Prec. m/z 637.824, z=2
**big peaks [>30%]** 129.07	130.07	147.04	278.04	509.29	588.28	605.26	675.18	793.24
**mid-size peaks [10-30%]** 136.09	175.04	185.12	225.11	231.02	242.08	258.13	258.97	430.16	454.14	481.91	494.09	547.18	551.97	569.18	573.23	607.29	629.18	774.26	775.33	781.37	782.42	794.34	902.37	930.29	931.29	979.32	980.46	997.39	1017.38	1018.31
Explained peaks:
y1 +K 147.04
y2 +M 278.04
y4 +SE 494.09
y5 +L 607.29
y7 +SV 793.24
y8 +H 930.29
y9 +S 1017.38
y9^2 509.29
b3 +SGI 258.13
b6 +SHS 569.18
b8 +VL 781.37
b10 +SE 997.39
y1-18 129.07
b10-18 979.32
a5 454.14
y9 M+1 1018.31
Sequence: SGISHSVLSEMK
Estimated confidence: 99%
Other candidates: none close
Modified residues: none; Formula: C53H91N15O19S; Bond coverage: 8 of 11; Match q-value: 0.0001; Measured neutral mass: 1273.633 Da; Order taken from the database: S1-I3, S9-E10

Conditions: The biological source of the sample is Xenopus laevis. Sample details: material: egg extract; extract: biotinylated H3.3 N-terminal tail peptide pull-down, streptavidin beads. The sample was digested using trypsin. Mass spectrometer: Orbitrap Fusion. Fragmentation method: HCD. Expect fragment mass errors of up to 0.5 m/z.